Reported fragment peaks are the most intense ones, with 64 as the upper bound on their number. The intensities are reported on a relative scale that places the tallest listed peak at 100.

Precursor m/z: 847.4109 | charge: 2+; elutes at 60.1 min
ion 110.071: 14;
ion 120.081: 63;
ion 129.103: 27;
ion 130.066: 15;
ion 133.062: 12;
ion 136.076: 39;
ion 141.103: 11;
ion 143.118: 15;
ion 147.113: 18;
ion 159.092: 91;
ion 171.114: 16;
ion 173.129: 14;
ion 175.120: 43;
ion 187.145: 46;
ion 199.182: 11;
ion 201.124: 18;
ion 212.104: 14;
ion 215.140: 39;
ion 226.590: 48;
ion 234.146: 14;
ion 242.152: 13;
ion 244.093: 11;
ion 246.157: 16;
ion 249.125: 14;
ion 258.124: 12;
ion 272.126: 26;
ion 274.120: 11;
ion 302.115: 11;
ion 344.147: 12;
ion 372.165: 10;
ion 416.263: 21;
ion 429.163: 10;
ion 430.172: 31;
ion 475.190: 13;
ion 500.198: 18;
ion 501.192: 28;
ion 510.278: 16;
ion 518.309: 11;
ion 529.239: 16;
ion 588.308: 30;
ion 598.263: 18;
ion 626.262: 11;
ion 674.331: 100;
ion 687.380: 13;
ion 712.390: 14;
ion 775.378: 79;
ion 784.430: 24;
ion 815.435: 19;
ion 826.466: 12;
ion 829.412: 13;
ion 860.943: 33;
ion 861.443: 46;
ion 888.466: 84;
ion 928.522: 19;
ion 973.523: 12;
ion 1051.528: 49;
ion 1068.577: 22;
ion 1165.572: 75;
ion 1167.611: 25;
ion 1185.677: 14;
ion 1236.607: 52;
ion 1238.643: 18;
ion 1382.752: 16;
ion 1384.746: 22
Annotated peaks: 175.120 y(1), 246.157 y(2), 674.331 y(6), 775.378 y(7), 888.466 y(8), 1051.528 y(9), 1165.572 y(10), 1236.607 y(11), 272.126 b(3), 529.239 b(5), 626.262 b(6)-NH3, 129.103 a(2), 187.145 internal LT-CO, 215.140 internal LT, 258.124 internal WA, 274.120 internal DW-CO, 302.115 internal DW, 372.165 internal WAN, 430.172 internal GDWA, 136.076 imm Y, 159.092 imm W
Candidate sequences:
- VGDWANYLTPEMAAR [secure]
Precursor error: +8.4 ppm | Backbone bonds with an ion: 9 of 14 | Stretches of unproven order: V1-D3, P10-A13

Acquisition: The specimen is from Arabidopsis thaliana. Recorded for this sample: strain: Col-0; genotype: wild type; treatment: 15N metabolic labelling. Digestion protease: trypsin. Instrument: Orbitrap Exploris 240 (fragmentation by HCD).